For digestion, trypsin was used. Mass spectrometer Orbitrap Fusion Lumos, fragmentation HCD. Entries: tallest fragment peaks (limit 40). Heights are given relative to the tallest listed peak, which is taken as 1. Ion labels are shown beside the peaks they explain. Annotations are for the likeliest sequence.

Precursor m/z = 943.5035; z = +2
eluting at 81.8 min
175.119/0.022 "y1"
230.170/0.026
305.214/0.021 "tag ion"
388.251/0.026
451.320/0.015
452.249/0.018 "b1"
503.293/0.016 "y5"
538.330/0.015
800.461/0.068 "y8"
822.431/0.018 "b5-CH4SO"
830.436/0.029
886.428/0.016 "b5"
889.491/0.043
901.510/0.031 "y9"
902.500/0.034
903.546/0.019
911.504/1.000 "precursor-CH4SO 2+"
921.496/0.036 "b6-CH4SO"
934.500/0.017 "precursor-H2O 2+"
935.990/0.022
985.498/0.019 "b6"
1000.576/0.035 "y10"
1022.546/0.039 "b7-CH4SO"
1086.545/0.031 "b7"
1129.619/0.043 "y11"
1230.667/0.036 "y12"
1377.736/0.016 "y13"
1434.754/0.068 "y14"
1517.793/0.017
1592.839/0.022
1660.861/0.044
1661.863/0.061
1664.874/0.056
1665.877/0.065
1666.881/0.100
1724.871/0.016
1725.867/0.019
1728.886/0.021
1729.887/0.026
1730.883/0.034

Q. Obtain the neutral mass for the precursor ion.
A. With 1.00728 as the proton mass, (m/z − 1.00728) × 2 = 1884.992 Da.

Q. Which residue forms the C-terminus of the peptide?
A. R, arginine.

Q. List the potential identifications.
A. [TMTpro]-M[Oxidation]GFTEVTPVTGASLR
Chance of being right: 99%

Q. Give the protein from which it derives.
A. Double-stranded RNA-specific adenosine deaminase (ADAR, P55265), residues 802 to 816.